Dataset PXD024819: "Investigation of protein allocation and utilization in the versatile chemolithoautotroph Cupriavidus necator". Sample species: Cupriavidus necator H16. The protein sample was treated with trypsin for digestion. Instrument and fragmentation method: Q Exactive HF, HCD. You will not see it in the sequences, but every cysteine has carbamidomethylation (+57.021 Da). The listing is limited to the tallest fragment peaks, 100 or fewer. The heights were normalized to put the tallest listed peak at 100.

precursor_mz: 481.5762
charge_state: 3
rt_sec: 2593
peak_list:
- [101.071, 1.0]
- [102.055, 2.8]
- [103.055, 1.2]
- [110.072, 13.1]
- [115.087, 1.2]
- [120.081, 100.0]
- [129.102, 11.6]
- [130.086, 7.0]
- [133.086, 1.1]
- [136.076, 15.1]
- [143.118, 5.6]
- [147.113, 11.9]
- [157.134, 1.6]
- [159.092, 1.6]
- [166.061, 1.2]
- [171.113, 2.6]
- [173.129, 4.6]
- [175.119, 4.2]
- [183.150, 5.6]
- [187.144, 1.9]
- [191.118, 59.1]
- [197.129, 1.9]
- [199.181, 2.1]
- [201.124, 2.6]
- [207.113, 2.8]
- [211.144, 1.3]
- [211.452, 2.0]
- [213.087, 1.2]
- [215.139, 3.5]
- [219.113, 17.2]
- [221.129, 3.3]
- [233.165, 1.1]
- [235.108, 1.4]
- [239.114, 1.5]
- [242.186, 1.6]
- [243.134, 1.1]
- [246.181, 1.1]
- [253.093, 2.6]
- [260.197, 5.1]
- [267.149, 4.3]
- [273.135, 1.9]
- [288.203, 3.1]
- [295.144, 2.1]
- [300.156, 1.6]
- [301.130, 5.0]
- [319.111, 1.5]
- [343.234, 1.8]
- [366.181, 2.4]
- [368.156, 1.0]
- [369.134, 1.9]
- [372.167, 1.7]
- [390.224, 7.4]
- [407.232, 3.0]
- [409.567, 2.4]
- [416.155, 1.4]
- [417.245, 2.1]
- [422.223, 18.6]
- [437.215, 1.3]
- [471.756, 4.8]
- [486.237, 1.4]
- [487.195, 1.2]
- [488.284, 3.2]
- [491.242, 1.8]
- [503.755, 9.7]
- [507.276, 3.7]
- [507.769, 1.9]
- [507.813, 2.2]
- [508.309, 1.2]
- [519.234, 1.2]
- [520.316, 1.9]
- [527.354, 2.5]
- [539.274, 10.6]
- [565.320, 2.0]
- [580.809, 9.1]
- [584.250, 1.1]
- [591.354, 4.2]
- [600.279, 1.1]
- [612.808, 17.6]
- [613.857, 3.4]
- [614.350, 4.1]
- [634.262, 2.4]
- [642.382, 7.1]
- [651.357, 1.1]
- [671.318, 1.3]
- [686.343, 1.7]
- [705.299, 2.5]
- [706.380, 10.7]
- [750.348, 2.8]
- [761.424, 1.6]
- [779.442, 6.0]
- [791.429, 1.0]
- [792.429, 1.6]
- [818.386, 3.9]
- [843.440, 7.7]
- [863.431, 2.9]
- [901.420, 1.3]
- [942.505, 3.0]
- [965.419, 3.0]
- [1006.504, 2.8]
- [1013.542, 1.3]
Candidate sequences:
#1 AFFAYHDALM[+15.9949]LK [99%]
Modified residues: oxidation on M10; Molecular formula: C69H99N15O17S; Share of listed intensity explained: 77%; Backbone bonds with an ion: 11 of 11; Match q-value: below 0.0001; Protein: Alkylhydroperoxidase (H16_A0906, Q0KD69); Organism: Cupriavidus necator; Neutral mass: 1441.707 Da; Order taken from the database: none
Fragment ions:
y1+ 147.113
y2+ 260.197
y3+ 407.232
y4+ 520.316
y5+ 591.354
y6+ 706.380
y7+ 843.440
y7++ 422.223
y8+ 1006.504
y8++ 503.755
y9++ 539.274
y10++ 612.808
y11++ 686.343
b2+ 219.113
b3+ 366.181
b4+ 437.215
b5+ 600.279
y1-H2O+ 129.102
y1-NH3+ 130.086
y2-H2O+ 242.186
y3-CH4SO+ 343.234
y5-CH4SO+ 527.354
y6-CH4SO+ 642.382
y7-CH4SO+ 779.442
y7-CH4SO++ 390.224
y8-CH4SO+ 942.505
y8-CH4SO++ 471.756
y9-CH4SO+ 1013.542
y9-CH4SO++ 507.276
y10-CH4SO++ 580.809
a2+ 191.118
int AY-CO 207.113
int AY 235.108
int HD 253.093
int FF-CO 267.149
int YH-CO 273.135
int FF 295.144
int DAL 300.156
int YH 301.130
int AYH 372.167
int YHD 416.155
int AYHD 487.195
int FAYH 519.234
Imm-H 110.072
Imm-F 120.081
Imm-Y 136.076